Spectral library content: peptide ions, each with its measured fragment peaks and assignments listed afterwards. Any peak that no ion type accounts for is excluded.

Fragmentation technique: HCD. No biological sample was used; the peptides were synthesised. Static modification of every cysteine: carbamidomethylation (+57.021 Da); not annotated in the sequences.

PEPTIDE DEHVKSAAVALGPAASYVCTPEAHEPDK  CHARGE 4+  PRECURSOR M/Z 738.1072
136.08 [3] = immonium Y
171.11 [3] = int. AV
242.15 [3] = int. AAV
359.19 [5] = y3
419.71 [3] = b8^2+
461.72 [2] = y8^2+
469.24 [12] = b9^2+
495.76 [3] = b10-H2O^2+
504.76 [45] = b10^2+
561.30 [46] = b11^2+
580.81 [4] = b12-H2O^2+
581.31 [4] = b12-NH3^2+
589.81 [48] = b12^2+
591.27 [55] = y16^3+
592.26 [7] = y10^2+
610.28 [24] = y17^3+
641.80 [3] = y11^2+
647.97 [7] = y18^3+
671.66 [5] = y19^3+
673.86 [6] = b14^2+
696.33 [3] = b6
709.37 [4] = b15^2+
723.33 [7] = y12^2+
733.61 [18] = p-H2O^4+
733.85 [21] = p-NH3^4+
766.84 [11] = y13^2+
767.34 [12] = y13^2+ isotope
802.36 [12] = y14^2+
820.41 [3] = b8-H2O
825.41 [3] = b17-H2O^2+
837.88 [5] = y15^2+
838.39 [10] = y15^2+ isotope
883.95 [4] = b18^2+
886.40 [100] = y16^2+
914.92 [84] = y17^2+
920.44 [3] = b9-NH3
922.42 [7] = y8
937.48 [9] = b9
971.46 [23] = y18^2+
1006.97 [12] = y19^2+
1008.51 [15] = b10
1023.48 [3] = y9
1121.59 [9] = b11
1178.62 [13] = b12
1183.50 [3] = y10
Conf.: 99%

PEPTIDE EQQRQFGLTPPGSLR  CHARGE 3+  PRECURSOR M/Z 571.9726
120.08 [5] = immonium F
143.12 [1] = int. GL-CO
171.11 [3] = int. GL
175.12 [2] = y1
199.11 [3] = int. TP
215.14 [2] = int. LT
240.10 [4] = b2-H2O
254.15 [2] = int. GLT-H2O
258.11 [2] = b2
265.16 [8] = y5^2+
272.16 [3] = int. GLT
313.68 [86] = y6^2+
326.66 [2] = b5-H2O^2+
355.20 [1] = y7-H2O^2+
364.21 [8] = y7^2+
368.16 [2] = b3-H2O
400.20 [4] = b6-H2O^2+
428.71 [8] = b7-H2O^2+
432.26 [3] = y4
437.71 [6] = b7^2+
485.25 [3] = b8-H2O^2+
494.25 [7] = b8^2+
524.26 [2] = b4-H2O
529.31 [43] = y5
535.77 [16] = b9-H2O^2+
541.29 [1] = int. QQRQ
542.27 [2] = b4
544.78 [9] = b9^2+
565.97 [12] = p-H2O^3+
584.30 [2] = b10-H2O^2+
593.30 [1] = b10^2+
608.35 [2] = y6-H2O
609.34 [3] = y6-NH3
626.36 [100] = y6
652.32 [6] = b5-H2O
664.88 [3] = y12^2+
670.33 [3] = b5
719.90 [2] = y13-H2O^2+
720.40 [2] = y13-H2O^2+ isotope
727.41 [17] = y7
728.91 [9] = y13^2+
799.39 [4] = b6-H2O
817.40 [3] = b6
856.41 [11] = b7-H2O
874.42 [10] = b7
897.52 [5] = y9
959.51 [2] = a8
969.49 [6] = b8-H2O
987.50 [10] = b8
1060.55 [2] = a9
1070.54 [7] = b9-H2O
1088.55 [15] = b9
Conf.: 99%

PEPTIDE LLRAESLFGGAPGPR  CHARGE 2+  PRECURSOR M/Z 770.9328
112.09 [16] = immonium R-NH3
120.08 [11] = immonium F
155.08 [11] = int. PG
157.11 [7] = y1-H2O
158.09 [7] = y1-NH3
175.12 [25] = y1
199.18 [41] = a2
201.09 [4] = int. AE
201.12 [4] = int. SL
226.12 [4] = int. GAP
227.18 [19] = b2
255.15 [45] = y2-NH3
272.17 [8] = y2
312.17 [22] = y3-NH3
329.19 [5] = y3
355.28 [5] = a3
383.28 [25] = b3
409.22 [100] = y4-NH3
426.25 [44] = y4
426.32 [3] = a4
437.29 [7] = b4-NH3
454.31 [4] = b4
480.26 [3] = y5-NH3
494.28 [3] = b9^2+
497.29 [7] = y5
554.31 [7] = y6
555.36 [12] = a5
566.33 [6] = b5-NH3
583.36 [17] = b5
594.31 [3] = y7-NH3
611.33 [30] = y7
635.35 [4] = b13^2+
649.33 [22] = y13-NH3^2+
653.36 [7] = b6-NH3
657.85 [15] = y13^2+
670.39 [6] = b6
714.40 [6] = y14^2+
755.48 [6] = a7
758.39 [48] = y8
761.93 [15] = p-H2O^2+
762.43 [17] = p-H2O^2+ isotope
783.47 [11] = b7
871.48 [25] = y9
902.55 [6] = a8
930.55 [8] = b8
958.51 [60] = y10
987.56 [5] = b9
1016.59 [8] = a10
1044.58 [25] = b10
1115.62 [48] = b11
1158.59 [65] = y12
1241.70 [7] = a13
1269.70 [14] = b13
1297.67 [25] = y13-NH3
1410.76 [6] = y14-NH3
Conf.: 99%

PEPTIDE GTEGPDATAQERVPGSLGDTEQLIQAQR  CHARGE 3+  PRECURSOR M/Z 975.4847
131.08 [11] = a2
141.07 [9] = b2-H2O
159.08 [17] = b2
175.12 [16] = y1
270.11 [23] = b3-H2O
303.18 [14] = y2
327.13 [10] = b4-H2O
345.14 [11] = b4
374.21 [26] = y3
424.18 [7] = b5-H2O
502.27 [46] = y4
527.25 [6] = int. PGSLGD
539.21 [9] = b6-H2O
557.22 [5] = b6
607.28 [8] = b12^2+
610.25 [17] = b7-H2O
615.36 [41] = y5
628.26 [9] = b7
647.81 [9] = b13-H2O^2+
656.81 [13] = b13^2+
686.36 [5] = y12^2+
711.29 [10] = b8-H2O
728.44 [27] = y6
729.31 [6] = b8
777.37 [9] = b16^2+
782.33 [7] = b9-H2O
797.92 [8] = y15-H2O^2+
798.41 [7] = y15-NH3^2+
800.34 [5] = b9
806.92 [100] = y15^2+
824.90 [11] = b17-H2O^2+
833.91 [14] = b17^2+
862.42 [5] = b18^2+
879.78 [20] = y25^3+
919.94 [5] = b19^2+
920.43 [7] = b19^2+ isotope
934.51 [21] = y17^2+
961.45 [6] = b20-H2O^2+
969.48 [48] = p-H2O^3+
985.54 [17] = y8
999.03 [21] = y18^2+
1034.98 [10] = b21^2+
1054.54 [9] = y19-NH3^2+
1063.05 [25] = y19^2+
1086.59 [23] = y9
1098.57 [50] = y20^2+
1140.59 [9] = y21-NH3^2+
1147.04 [6] = b23-NH3^2+
1149.10 [86] = y21^2+
1155.55 [19] = b23^2+
1184.62 [28] = y22^2+
1201.62 [14] = y10
1212.09 [7] = b24^2+
1233.61 [7] = y23-NH3^2+
1258.64 [37] = y11
1282.15 [6] = y24-NH3^2+
1290.66 [52] = y24^2+
1310.65 [5] = y25-NH3^2+
1312.62 [45] = b13
1319.17 [43] = y25^2+
1371.73 [8] = y12
1374.69 [5] = y26-H2O^2+
1383.69 [12] = y26^2+
1515.78 [5] = y14
1612.83 [18] = y15
1613.83 [20] = y15 isotope
Conf.: 99%

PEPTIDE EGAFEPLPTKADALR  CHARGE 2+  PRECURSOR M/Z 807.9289
120.08 [23] = immonium F
169.06 [2] = b2-H2O
175.12 [6] = y1
183.15 [7] = int. PL-CO
187.07 [7] = b2
191.12 [3] = int. AF-CO
199.11 [1] = int. PT
211.14 [5] = int. PL
219.11 [4] = int. AF
230.11 [1] = a3
240.10 [4] = b3-H2O
249.12 [2] = int. FE-CO
258.11 [22] = b3
276.14 [3] = int. GAF
277.12 [13] = int. FE
327.20 [2] = int. PTK
340.19 [1] = int. EPL
348.16 [2] = int. AFE
359.24 [16] = y3
374.17 [2] = int. FEP
377.18 [9] = a4
387.16 [8] = b4-H2O
405.18 [7] = b4
436.25 [24] = y8^2+
474.27 [3] = y4
492.79 [3] = y9^2+
506.23 [5] = a5
513.26 [1] = int. PTKAD
516.21 [4] = b5-H2O
534.22 [5] = b5
541.32 [15] = y10^2+
545.30 [6] = y5
596.84 [12] = y11-H2O^2+
605.84 [3] = y11^2+
631.27 [2] = b6
673.40 [4] = y6
679.38 [5] = y12^2+
714.89 [2] = y13^2+
716.37 [1] = a7
743.41 [3] = y14^2+
744.35 [3] = b7
774.45 [4] = y7
798.92 [9] = p-H2O^2+
853.49 [2] = y8-H2O
854.48 [3] = y8-NH3
871.50 [63] = y8
984.58 [7] = y9
1063.63 [1] = y10-H2O
1064.61 [4] = y10-NH3
1081.64 [100] = y10
1192.67 [3] = y11-H2O
1210.68 [11] = y11
1256.62 [2] = b12
1357.75 [3] = y12
Conf.: 99%